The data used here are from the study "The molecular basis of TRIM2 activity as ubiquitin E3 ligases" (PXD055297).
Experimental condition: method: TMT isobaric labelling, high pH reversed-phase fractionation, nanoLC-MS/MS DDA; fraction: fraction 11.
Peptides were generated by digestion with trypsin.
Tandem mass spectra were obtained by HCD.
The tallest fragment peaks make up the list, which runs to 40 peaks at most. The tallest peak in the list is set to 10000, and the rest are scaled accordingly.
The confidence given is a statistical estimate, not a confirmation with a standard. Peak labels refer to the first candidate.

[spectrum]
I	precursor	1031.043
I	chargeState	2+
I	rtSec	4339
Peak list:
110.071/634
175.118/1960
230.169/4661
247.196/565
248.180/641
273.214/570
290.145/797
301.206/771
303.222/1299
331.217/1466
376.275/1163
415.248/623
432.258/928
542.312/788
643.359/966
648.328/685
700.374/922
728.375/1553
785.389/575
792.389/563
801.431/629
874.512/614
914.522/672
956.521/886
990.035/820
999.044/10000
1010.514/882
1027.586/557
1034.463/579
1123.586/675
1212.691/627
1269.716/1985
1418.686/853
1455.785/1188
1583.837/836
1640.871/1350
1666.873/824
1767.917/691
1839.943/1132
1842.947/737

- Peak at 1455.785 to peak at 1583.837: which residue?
  The gap equals 128.052 and corresponds to glutamine (Q), which has a residue mass of 128.059.

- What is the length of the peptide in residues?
  It has 17 residues.

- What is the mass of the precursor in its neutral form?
  Computed: 2060.071 Da. Method: (m/z − 1.00728) × 2.

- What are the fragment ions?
  y1 +R = 175.118; y4 +AVS = 432.258; y6 +SE = 648.328; y8 +LL = 874.512; y11 +PQL = 1212.691; y12 +G = 1269.716; y14 +GE = 1455.785; y15 +Q = 1583.837; b1 +[TMT6plex]-T = 331.217; b5 = 792.389; y16-CH4SO = 1666.873; b3-CH4SO = 542.312; b5-CH4SO = 728.375; b8-CH4SO = 1010.514; a1 = 303.222; prec-CH4SO++ = 999.044; cleaved tag = 230.169

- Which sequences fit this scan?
  - [TMT6plex]-TM[Oxidation]QGEGPQLLLSEAVSR | almost certain
Looks chimeric with: [TMT6plex]-ANLDGTILPIATC[Carbamidomethyl]SDDR, charge 2, m/z 1031.03; its peaks: y2 = 290.145; b2 = 415.248; b4 = 643.359; b6 = 801.431; y9 = 1034.463; y13 = 1418.686